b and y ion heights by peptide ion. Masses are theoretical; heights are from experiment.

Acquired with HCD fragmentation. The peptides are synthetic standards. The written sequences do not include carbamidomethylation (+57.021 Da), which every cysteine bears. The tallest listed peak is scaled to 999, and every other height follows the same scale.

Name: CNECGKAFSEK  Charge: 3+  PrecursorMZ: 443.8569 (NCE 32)
147.113	629 (y1)
255.632	50 (y4^2+)
275.081	240 (b2)
276.155	190 (y2)
355.198	40 (y6^2+)
363.187	659 (y3)
383.708	300 (y7^2+)
404.123	260 (b3)
463.724	549 (y8^2+)
510.256	559 (y4)
528.245	300 (y9^2+)
564.154	30 (b4)
581.293	999 (y5)
585.266	340 (y10^2+)
621.176	40 (b5)
709.388	100 (y6)
766.409	330 (y7)
820.308	30 (b7)
926.440	200 (y8)

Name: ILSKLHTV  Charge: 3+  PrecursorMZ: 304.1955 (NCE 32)
110.071	953 (imm(H))
118.086	246 (y1)
219.134	507 (y2)
227.175	46 (b2)
299.190	77 (y5^2+)
342.706	169 (y6^2+)
356.193	999 (y3)
399.248	61 (y7^2+)
442.302	123 (b4)
469.277	277 (y4)
597.372	307 (y5)
684.404	753 (y6)

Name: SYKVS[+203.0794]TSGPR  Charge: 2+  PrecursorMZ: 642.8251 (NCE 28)
251.103	246 (b2)
329.193	115 (y3)
379.198	344 (b3)
478.266	999 (b4)
517.273	262 (y5)
517.777	622 (y8^2+)
807.384	786 (y6)
906.453	983 (y7)
1034.548	229 (y8)

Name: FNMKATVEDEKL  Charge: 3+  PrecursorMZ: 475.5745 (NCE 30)
132.102	175 (y1)
260.197	724 (y2)
262.119	575 (b2)
347.173	100 (b6^2+)
389.239	362 (y3)
393.159	137 (b3)
504.266	512 (y4)
516.782	262 (y9^2+)
582.302	250 (y10^2+)
633.309	999 (y5)
639.324	500 (y11^2+)
693.339	412 (b6)
732.377	262 (y6)
792.407	112 (b7)
833.425	237 (y7)
904.462	400 (y8)
1032.557	137 (y9)

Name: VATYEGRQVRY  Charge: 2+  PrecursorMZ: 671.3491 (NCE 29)
171.113	480 (b2)
182.081	140 (y1)
272.160	320 (b3)
338.182	110 (y2)
389.720	869 (y6^2+)
437.251	80 (y3)
454.241	80 (y7^2+)
535.773	80 (y8^2+)
564.266	50 (b5)
565.309	180 (y4)
580.812	999 (b10^2+)
586.296	180 (y9^2+)
621.815	130 (y10^2+)
777.389	100 (b7)
778.432	80 (y6)
905.448	90 (b8)
1004.516	140 (b9)

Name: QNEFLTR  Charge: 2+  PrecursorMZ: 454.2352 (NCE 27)
175.119	220 (y1)
243.109	80 (b2)
276.167	769 (y2)
372.151	40 (b3)
389.251	999 (y3)
536.319	679 (y4)
665.362	519 (y5)
779.405	220 (y6)

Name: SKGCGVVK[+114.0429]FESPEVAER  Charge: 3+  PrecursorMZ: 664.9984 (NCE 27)
175.119	70 (y1)
216.134	140 (b2)
273.156	10 (b3)
304.162	20 (y2)
350.685	360 (y6^2+)
375.199	100 (y3)
394.201	100 (y7^2+)
433.186	90 (b4)
465.745	120 (b8^2+)
474.267	130 (y4)
490.208	20 (b5)
532.256	40 (y9^2+)
539.279	80 (b9^2+)
589.276	270 (b6)
603.310	110 (y5)
603.800	150 (b10^2+)
647.316	180 (b11^2+)
653.325	280 (y10^2+)
688.345	430 (b7)
695.843	20 (b12^2+)
700.362	999 (y6)
702.859	120 (y11^2+)
752.394	20 (y12^2+)
760.364	30 (b13^2+)
780.904	30 (y13^2+)
787.394	909 (y7)
809.898	30 (b14^2+)
845.417	20 (b15^2+)
860.920	30 (y14^2+)
889.431	190 (y15^2+)
916.437	509 (y8)
930.483	150 (b8)
1063.505	460 (y9)
1077.551	30 (b9)
1206.594	60 (b10)
1293.626	80 (b11)
1305.643	60 (y10)
1404.712	20 (y11)

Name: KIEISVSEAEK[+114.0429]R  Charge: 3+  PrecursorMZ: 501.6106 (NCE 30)
175.119	110 (y1)
209.132	20 (y2^2+)
242.186	30 (b2)
286.176	40 (b5^2+)
309.172	120 (y4^2+)
371.229	50 (b3)
379.226	50 (b7^2+)
417.257	240 (y2)
484.313	100 (b4)
546.299	470 (y3)
571.345	390 (b5)
617.337	999 (y4)
670.413	440 (b6)
746.379	370 (y5)
757.445	170 (b7)
833.411	589 (y6)
886.488	140 (b8)
932.480	30 (y7)
957.525	30 (b9)
1019.512	60 (y8)

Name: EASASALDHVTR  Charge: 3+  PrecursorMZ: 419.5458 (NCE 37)
175.119	230 (y1)
201.087	70 (b2)
256.651	410 (y4^2+)
276.167	270 (y2)
314.164	250 (y5^2+)
370.706	300 (y6^2+)
375.235	430 (y3)
406.225	240 (y7^2+)
449.741	290 (y8^2+)
485.259	50 (y9^2+)
512.294	999 (y4)
627.321	729 (y5)
740.405	350 (y6)
811.442	150 (y7)
898.474	150 (y8)
969.511	10 (y9)